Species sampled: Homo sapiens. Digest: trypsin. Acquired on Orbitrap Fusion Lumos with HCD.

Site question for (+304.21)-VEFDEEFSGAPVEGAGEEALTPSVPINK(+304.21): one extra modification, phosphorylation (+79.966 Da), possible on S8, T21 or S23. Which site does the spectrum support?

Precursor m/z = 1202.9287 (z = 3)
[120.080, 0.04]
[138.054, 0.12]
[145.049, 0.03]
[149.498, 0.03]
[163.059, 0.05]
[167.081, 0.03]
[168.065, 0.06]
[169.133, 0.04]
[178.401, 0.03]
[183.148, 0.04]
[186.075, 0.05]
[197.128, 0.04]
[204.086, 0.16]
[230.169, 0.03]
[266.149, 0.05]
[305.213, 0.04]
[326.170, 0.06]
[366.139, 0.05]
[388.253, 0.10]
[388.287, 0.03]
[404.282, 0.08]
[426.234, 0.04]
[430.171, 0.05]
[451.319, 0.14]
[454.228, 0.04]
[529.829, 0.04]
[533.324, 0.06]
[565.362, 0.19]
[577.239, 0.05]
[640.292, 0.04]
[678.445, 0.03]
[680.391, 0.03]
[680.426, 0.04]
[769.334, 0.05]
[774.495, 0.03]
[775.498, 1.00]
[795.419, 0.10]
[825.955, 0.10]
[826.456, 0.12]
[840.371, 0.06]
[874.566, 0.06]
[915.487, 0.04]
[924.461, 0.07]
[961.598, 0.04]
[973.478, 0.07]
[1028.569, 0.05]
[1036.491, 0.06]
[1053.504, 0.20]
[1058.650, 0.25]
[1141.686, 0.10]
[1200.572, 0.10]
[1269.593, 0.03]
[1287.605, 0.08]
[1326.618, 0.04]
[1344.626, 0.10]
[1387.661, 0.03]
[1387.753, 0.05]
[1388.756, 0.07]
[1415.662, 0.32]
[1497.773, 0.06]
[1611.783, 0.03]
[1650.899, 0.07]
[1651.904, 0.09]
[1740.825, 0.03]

Ion evidence (y7(2+) at 529.829, y6 at 961.598 and y7 at 1058.650) fits T21, not S23. The ions b8 at 1287.605, b9 at 1344.626 and b10 at 1415.662 fit T21 and not S8. (+304.21)-VEFDEEFSGAPVEGAGEEALT(+79.97)PSVPINK(+304.21), modified at T21.

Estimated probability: 99%
Fragment matches: 120.080 [immonium F] | 169.133 [internal PV-CO] | 197.128 [internal PV] | 305.213 [cleaved tag] | 326.170 [internal PVE] | 366.139 [internal ALT(+79.97)] | 388.253 [y4(2+)] | 404.282 [b1] | 451.319 [y1] | 454.228 [internal PVEGA] | 529.829 [y7(2+)] | 533.324 [b2] | 565.362 [y2] | 678.445 [y3] | 680.391 [b3] | 775.498 [y4] | 795.419 [b4] | 874.566 [y5] | 924.461 [b5] | 961.598 [y6] | 1053.504 [b6] | 1058.650 [y7] | 1141.686 [y8-H3PO4] | 1200.572 [b7] | 1269.593 [b8-H2O] | 1287.605 [b8] | 1326.618 [b9-H2O] | 1344.626 [b9] | 1387.661 [a10] | 1415.662 [b10] | 1611.783 [b12] | 1740.825 [b13]